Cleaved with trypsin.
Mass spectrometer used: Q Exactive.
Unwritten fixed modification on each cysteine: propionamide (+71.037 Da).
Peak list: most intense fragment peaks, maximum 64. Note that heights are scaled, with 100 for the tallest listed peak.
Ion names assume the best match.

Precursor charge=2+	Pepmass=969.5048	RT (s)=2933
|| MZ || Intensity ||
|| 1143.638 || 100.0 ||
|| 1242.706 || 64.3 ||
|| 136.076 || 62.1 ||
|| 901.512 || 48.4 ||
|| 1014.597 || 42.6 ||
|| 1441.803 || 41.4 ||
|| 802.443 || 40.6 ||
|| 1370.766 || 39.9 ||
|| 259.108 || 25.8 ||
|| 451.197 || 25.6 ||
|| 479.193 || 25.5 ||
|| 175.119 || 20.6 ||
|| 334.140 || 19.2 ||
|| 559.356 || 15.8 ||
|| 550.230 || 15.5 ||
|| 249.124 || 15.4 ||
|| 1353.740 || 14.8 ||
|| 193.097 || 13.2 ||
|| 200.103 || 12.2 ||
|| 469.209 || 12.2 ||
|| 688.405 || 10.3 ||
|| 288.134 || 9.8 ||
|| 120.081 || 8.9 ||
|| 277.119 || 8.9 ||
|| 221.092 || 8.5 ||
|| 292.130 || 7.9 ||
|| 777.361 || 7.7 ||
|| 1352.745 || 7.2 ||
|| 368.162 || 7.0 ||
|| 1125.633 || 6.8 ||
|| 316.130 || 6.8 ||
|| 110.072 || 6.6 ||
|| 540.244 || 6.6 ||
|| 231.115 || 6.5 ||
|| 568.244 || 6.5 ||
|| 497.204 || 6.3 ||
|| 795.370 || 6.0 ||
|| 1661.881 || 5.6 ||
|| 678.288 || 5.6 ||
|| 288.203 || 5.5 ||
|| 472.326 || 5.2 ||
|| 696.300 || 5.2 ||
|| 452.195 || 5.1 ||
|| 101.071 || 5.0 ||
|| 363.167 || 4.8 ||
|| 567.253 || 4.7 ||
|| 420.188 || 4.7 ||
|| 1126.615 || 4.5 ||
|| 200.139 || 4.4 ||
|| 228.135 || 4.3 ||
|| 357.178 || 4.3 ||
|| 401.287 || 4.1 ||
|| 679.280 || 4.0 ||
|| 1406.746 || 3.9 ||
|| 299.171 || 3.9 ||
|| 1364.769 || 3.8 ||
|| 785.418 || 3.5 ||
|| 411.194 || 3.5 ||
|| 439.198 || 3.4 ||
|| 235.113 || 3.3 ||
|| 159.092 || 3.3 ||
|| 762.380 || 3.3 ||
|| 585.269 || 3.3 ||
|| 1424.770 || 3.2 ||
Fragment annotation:
  175.119 y1
  288.203 y2
  401.287 y3
  472.326 y4
  559.356 y5
  688.405 y6
  802.443 y7
  901.512 y8
  1014.597 y9
  1143.638 y10
  1242.706 y11
  1370.766 y12
  1441.803 y13
  1661.881 y15
  277.119 b2
  334.140 b3
  497.204 b4
  568.244 b5
  696.300 b6
  795.370 b7
  785.418 y7-NH3
  1125.633 y10-H2O
  1126.615 y10-NH3
  1352.745 y12-H2O
  1353.740 y12-NH3
  1424.770 y13-NH3
  259.108 b2-H2O
  316.130 b3-H2O
  479.193 b4-H2O
  550.230 b5-H2O
  678.288 b6-H2O
  679.280 b6-NH3
  777.361 b7-H2O
  249.124 a2
  469.209 a4
  540.244 a5
  193.097 int. GY-CO
  200.103 int. AQ
  200.139 int. QV-CO
  221.092 int. GY
  228.135 int. QV
  292.130 int. GYA
  299.171 int. AQV
  357.178 int. QVE
  363.167 int. YAQ
  368.162 int. FGY
  420.188 int. GYAQ
  439.198 int. FGYA
  101.071 imm Q
  120.081 imm F
  136.076 imm Y
Potential peptides:
* EFGYAQVEIVNESALLR (prob. 99%)
Explained intensity: 91%; Bond coverage: 15 of 16; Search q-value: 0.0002; Measured neutral mass: 1936.995 Da